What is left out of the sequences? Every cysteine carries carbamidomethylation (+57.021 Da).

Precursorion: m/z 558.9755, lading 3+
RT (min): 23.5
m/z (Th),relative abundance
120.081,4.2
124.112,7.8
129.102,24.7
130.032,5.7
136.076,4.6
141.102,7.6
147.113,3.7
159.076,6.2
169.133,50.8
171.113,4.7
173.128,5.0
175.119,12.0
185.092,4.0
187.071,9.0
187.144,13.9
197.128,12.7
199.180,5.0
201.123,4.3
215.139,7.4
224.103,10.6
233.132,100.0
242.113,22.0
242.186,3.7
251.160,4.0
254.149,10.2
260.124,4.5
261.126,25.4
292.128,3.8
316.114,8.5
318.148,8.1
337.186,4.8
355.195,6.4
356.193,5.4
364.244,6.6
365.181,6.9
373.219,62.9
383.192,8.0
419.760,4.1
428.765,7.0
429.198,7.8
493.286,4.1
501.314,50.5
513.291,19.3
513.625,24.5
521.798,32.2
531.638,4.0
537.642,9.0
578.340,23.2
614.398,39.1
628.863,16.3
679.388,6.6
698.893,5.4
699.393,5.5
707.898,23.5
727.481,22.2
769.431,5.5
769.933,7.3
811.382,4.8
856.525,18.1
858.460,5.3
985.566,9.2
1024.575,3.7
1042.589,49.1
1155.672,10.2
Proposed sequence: M[Oxidation]LGTTLGEELIKPTR
Certainty: 0.99
Theoretical neutral mass: 1673.9022 Da; Share of listed intensity explained: 75%; Bonds covered: 12 of 14; Protein match: Phosphoribosylformylglycinamidine cyclo-ligase (purM, A3DEV1); Species: Acetivibrio thermocellus; Residues whose order the peaks leave open: M1-L2, P13-T14
Annotation:
  159.076 int(GT)
  171.113 int(LG)
  175.119 y1+
  187.071 int(GE)
  187.144 int(TL-CO)
  197.128 b2-CH4SO+
  215.139 int(TL)
  233.132 a2+
  242.113 int(GTT-H2O)
  242.186 int(IK)
  251.160 y4++
  254.149 b3-CH4SO+
  260.124 int(GTT)
  261.126 b2+
  316.114 int(GEE)
  318.148 b3+
  355.195 b4-CH4SO+
  356.193 y3-NH3+
  364.244 y6++
  373.219 y3+
  419.760 y7-H2O++
  428.765 y7++
  429.198 int(LGEE)
  493.286 y8++
  501.314 y4+
  521.798 y9++
  537.642 precursor-CH4SO+++
  578.340 y10++
  614.398 y5+
  628.863 y11++
  679.388 y12++
  698.893 y13-H2O++
  699.393 y13-H2O++ 13C
  707.898 y13++
  727.481 y6+
  856.525 y7+
  985.566 y8+
  1024.575 y9-H2O+
  1042.589 y9+
  1155.672 y10+

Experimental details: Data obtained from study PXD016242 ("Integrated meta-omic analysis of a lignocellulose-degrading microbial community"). A cellulose-degrading, methane-producing microbial consortium (SEM1b) enriched from a biogas reactor was grown on spruce cellulose and sampled over its life cycle at eight time points in triplicate flasks. Metaproteomics, with metatranscriptomics and metabolomics, was used to estimate absolute protein and RNA levels and protein-to-RNA ratios per population over time. Experimental condition: organism: SEM1b microbial consortium (Ruminiclostridium thermocellum, Coprothermobacter proteolyticus, Methanothermobacter thermautotrophicus and others); material: cells from culture; medium: spruce cellulose medium; time: 13 h. Protein digestion was performed with trypsin. Spectra were acquired by HCD fragmentation; the instrument was Q Exactive.